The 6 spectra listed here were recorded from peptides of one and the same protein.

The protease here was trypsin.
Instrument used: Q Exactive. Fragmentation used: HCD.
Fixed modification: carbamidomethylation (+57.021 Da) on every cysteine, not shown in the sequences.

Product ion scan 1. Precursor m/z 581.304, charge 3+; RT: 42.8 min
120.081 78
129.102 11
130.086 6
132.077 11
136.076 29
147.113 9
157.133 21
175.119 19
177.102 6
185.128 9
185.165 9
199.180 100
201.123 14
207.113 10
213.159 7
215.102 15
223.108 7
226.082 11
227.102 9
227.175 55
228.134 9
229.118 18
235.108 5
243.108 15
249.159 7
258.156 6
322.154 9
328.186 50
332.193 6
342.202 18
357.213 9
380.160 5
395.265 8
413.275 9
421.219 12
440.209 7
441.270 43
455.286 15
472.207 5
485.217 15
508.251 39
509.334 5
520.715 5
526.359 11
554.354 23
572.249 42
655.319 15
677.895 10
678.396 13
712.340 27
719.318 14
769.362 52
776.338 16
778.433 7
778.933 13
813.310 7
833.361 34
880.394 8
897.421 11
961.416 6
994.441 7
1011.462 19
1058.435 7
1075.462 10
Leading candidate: LIVDLINQGGFSYM[Oxidation]R
ID confidence: secure
Peaks accounted for: 120.081 imm(F); 136.076 imm(Y); 175.119 y1; 185.165 internal IV-CO; 199.180 a2; 201.123 internal DL-CO; 207.113 internal FS-CO; 213.159 internal IV; 215.102 internal VD; 227.175 b2; 228.134 internal IN; 229.118 internal DL; 235.108 internal FS; 243.108 internal NQ; 258.156 y2-CH4SO; 322.154 y2; 328.186 internal IVD; 342.202 internal DLI; 380.160 y6-NH3²⁺; 413.275 a4; 421.219 y3-CH4SO; 441.270 b4; 472.207 y8-H2O²⁺; 485.217 y3; 508.251 y4-CH4SO; 526.359 a5; 554.354 b5; 572.249 y4; 655.319 y5-CH4SO; 712.340 y6-CH4SO; 719.318 y5; 769.362 y7-CH4SO; 776.338 y6; 833.361 y7; 897.421 y8-CH4SO; 961.416 y8; 1011.462 y9-CH4SO; 1058.435 y9-NH3; 1075.462 y9

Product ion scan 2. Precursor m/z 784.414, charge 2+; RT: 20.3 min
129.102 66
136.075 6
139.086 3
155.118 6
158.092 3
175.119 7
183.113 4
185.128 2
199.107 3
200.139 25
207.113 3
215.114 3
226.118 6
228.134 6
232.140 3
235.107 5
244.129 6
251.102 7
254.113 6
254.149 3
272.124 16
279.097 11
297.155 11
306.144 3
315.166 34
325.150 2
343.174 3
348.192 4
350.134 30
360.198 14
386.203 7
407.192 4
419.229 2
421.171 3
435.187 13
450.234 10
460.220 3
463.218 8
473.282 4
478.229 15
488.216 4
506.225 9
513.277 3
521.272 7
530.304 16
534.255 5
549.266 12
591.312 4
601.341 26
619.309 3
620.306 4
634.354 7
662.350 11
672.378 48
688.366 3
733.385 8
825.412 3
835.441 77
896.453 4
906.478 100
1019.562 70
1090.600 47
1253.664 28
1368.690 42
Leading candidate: AKDYALAYAAGIGAGR
ID confidence: secure
Peaks accounted for: 136.075 imm(Y); 158.092 y1-NH3; 175.119 y1; 183.113 b2-NH3; 185.128 internal AL; 200.139 b2; 207.113 internal YA-CO; 215.114 y2-NH3; 228.134 internal GIG; 232.140 y2; 235.107 internal YA; 244.129 internal KD; 251.102 internal DY-CO; 279.097 internal DY; 297.155 b3-H2O; 306.144 internal AYA; 315.166 b3; 343.174 y4-NH3; 348.192 internal YAL; 350.134 internal DYA; 360.198 y4; 407.192 internal KDY; 419.229 internal YALA; 450.234 a4; 460.220 b4-H2O; 463.218 internal DYAL; 473.282 y5; 478.229 b4; 513.277 y6-NH3; 521.272 a5; 530.304 y6; 549.266 b5; 601.341 y7; 634.354 a6; 662.350 b6; 672.378 y8; 733.385 b7; 835.441 y9; 896.453 b8; 906.478 y10; 1019.562 y11; 1090.600 y12; 1253.664 y13; 1368.690 y14

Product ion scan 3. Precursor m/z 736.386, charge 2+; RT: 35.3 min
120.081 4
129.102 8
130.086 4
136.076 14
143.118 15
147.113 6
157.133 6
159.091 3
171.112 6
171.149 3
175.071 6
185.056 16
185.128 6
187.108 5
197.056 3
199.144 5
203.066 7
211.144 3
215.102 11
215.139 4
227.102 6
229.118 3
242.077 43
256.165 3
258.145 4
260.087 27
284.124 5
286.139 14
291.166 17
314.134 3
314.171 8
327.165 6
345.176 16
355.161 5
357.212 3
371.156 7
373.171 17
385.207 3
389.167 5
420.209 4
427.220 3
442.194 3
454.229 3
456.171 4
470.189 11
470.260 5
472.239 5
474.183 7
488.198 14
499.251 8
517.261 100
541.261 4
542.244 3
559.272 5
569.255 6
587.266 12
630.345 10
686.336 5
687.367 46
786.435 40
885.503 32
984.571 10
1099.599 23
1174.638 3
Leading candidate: DSGIDVVVGLPEGSK
ID confidence: secure
Peaks accounted for: 129.102 y1-H2O; 130.086 y1-NH3; 143.118 internal GI-CO; 147.113 y1; 171.112 internal GI; 171.149 internal VV-CO; 175.071 a2; 185.056 b2-H2O; 187.108 internal DV-CO; 199.144 internal VV; 203.066 b2; 211.144 internal LP; 215.102 internal DV; 227.102 internal PE; 229.118 internal ID; 242.077 b3-H2O; 256.165 internal VVG; 258.145 internal SGI; 260.087 b3; 284.124 internal PEG; 286.139 internal GID; 291.166 y3; 314.171 internal DVV; 345.176 a4; 355.161 b4-H2O; 371.156 internal PEGS; 373.171 b4; 385.207 y8-NH3²⁺; 420.209 y4; 470.189 b5-H2O; 488.198 b5; 499.251 y5-H2O; 517.261 y5; 559.272 a6; 569.255 b6-H2O; 587.266 b6; 630.345 y6; 686.336 b7; 687.367 y7; 786.435 y8; 885.503 y9; 984.571 y10; 1099.599 y11

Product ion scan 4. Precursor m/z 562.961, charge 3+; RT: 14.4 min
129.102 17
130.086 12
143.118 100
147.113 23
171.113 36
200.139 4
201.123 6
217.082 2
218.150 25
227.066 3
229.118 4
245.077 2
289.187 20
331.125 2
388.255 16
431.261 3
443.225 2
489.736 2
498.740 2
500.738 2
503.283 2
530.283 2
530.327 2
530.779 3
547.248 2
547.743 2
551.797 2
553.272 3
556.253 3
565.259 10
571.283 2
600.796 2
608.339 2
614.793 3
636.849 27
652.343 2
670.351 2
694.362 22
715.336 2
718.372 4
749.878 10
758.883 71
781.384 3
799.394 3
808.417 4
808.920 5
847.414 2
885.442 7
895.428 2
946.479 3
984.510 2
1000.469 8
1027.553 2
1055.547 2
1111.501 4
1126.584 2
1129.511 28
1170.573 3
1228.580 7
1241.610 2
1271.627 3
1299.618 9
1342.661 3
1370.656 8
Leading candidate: AVEDGLRVENTDVAAK
ID confidence: secure
Peaks accounted for: 129.102 y1-H2O; 130.086 y1-NH3; 143.118 a2; 147.113 y1; 171.113 b2; 200.139 y2-H2O; 201.123 y2-NH3; 217.082 internal TD; 218.150 y2; 227.066 internal ED-H2O; 229.118 internal VE; 245.077 internal ED; 289.187 y3; 331.125 internal NTD; 388.255 y4; 503.283 y5; 551.797 y10²⁺; 608.339 y11²⁺; 636.849 y12²⁺; 694.362 y13²⁺; 718.372 y7; 749.878 y14-H2O²⁺; 758.883 y14²⁺; 808.417 y15²⁺; 808.920 y15²⁺ M+1; 847.414 y8; 946.479 y9; 1271.627 a12; 1299.618 b12

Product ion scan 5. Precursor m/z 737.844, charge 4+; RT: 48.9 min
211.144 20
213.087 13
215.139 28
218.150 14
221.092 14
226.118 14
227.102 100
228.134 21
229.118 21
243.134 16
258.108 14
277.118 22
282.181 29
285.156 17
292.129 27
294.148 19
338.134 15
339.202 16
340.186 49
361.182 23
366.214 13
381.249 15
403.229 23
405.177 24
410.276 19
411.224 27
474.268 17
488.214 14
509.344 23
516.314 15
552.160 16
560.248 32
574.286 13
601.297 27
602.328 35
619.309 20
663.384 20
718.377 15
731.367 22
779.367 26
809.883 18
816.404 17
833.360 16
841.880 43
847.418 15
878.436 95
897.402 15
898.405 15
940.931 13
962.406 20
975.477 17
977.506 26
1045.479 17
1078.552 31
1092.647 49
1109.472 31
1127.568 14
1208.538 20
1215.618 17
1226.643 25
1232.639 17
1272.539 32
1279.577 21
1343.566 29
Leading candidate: AGFETLVEAGYQPEIAYFECIHEM[Oxidation]K
ID confidence: secure
Peaks accounted for: 258.108 internal EAG; 277.118 y2-NH3; 292.129 internal AGY; 294.148 y2; 340.186 internal PEI; 405.177 b4; 411.224 internal PEIA; 488.214 b5-H2O; 560.248 y4; 574.286 internal PEIAY; 601.297 b6-H2O; 619.309 b6; 718.377 b7; 809.883 y13-CH4SO²⁺; 833.360 y6; 841.880 y13²⁺; 847.418 b8; 897.402 y14-NH3²⁺; 898.405 y7-CH4SO; 962.406 y7; 975.477 b10; 1045.479 y8-CH4SO; 1109.472 y8; 1208.538 y9-CH4SO; 1272.539 y9; 1279.577 y10-CH4SO; 1343.566 y10

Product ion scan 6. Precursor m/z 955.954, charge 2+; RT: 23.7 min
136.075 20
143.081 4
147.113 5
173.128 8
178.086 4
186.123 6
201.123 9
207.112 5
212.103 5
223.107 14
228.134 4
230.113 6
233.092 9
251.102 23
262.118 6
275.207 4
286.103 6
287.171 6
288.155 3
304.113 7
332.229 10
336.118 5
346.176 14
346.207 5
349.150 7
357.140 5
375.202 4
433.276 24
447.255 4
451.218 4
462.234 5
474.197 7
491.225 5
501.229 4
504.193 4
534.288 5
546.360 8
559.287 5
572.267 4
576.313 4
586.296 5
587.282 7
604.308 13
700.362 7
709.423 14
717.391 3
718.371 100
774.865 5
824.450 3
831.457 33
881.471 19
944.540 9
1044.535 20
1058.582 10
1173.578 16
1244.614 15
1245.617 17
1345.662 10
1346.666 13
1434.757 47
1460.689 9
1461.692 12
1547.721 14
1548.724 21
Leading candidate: YSISDTAEYGDYITGKK
ID confidence: secure
Peaks accounted for: 136.075 imm(Y); 147.113 y1; 223.107 a2; 233.092 b2-H2O; 251.102 b2; 275.207 y2; 286.103 internal SDT-H2O; 287.171 internal TGK; 288.155 internal SIS; 304.113 internal SDT; 332.229 y3; 336.118 internal YGD; 346.176 b3-H2O; 433.276 y4; 451.218 b4; 546.360 y5; 709.423 y6; 824.450 y7; 881.471 y8; 1044.535 y9; 1173.578 y10; 1244.614 y11; 1245.617 y11 M+1; 1345.662 y12; 1346.666 y12 M+1; 1460.689 y13; 1461.692 y13 M+1; 1547.721 y14; 1548.724 y14 M+1

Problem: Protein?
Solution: Ketol-acid reductoisomerase (NADP(+)) (ilvC, A3DIE1, Acetivibrio thermocellus).

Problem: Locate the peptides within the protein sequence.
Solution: DSGIDVVVGLPEGSK (38-52), AVEDGLRVENTDVAAK (57-72), AKDYALAYAAGIGAGR (161-176), AGFETLVEAGYQPEIAYFECIHEMK (209-233), LIVDLINQGGFSYMR (234-248), YSISDTAEYGDYITGKK (249-265).

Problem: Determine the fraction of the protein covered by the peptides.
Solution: Coverage 31% (104/331 residues).